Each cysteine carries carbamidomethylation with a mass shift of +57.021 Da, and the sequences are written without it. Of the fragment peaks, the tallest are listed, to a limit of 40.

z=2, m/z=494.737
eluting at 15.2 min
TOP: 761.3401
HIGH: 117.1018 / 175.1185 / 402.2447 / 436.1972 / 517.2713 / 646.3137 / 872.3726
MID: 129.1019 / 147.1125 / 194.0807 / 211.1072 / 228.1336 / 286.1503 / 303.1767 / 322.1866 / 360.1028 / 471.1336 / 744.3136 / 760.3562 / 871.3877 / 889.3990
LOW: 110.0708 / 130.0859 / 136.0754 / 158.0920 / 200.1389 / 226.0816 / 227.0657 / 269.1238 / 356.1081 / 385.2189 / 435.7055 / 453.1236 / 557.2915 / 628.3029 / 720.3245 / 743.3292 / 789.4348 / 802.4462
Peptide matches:
- VQN(+0.98)EDVQR: 99%
Formula: C39H65N13O17; Monoisotopic mass: 987.4621 Da; Protein: Plakophilin-2 (PKP2, Q99959); Position in protein: 406-413; Measured neutral mass: 987.459 Da
Identified fragments:
* 158.0920 = y1-NH3
* 175.1185 = y1
* 200.1389 = a2
* 211.1072 = b2-NH3
* 228.1336 = b2
* 286.1503 = y2-NH3
* 303.1767 = y2
* 360.1028 = internal-N(+0.98)ED
* 385.2189 = y3-NH3
* 402.2447 = y3
* 436.1972 = y7-H2O++
* 517.2713 = y4
* 628.3029 = y5-H2O
* 646.3137 = y5
* 743.3292 = y6-H2O
* 744.3136 = y6-NH3
* 761.3401 = y6
* 871.3877 = y7-H2O
* 872.3726 = y7-NH3
* 889.3990 = y7

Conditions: Derived from Homo sapiens. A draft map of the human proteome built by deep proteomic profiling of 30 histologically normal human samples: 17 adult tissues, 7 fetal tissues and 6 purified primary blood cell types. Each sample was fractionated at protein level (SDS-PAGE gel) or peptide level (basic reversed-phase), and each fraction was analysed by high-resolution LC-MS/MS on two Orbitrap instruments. Experimental condition: clinical group: histologically normal; time: adult; material: heart; extract: SDS-PAGE gel protein fractionation; method: gel fractionation, LTQ Orbitrap Elite; fraction: 09. The protease here was trypsin. Fragmentation method: HCD.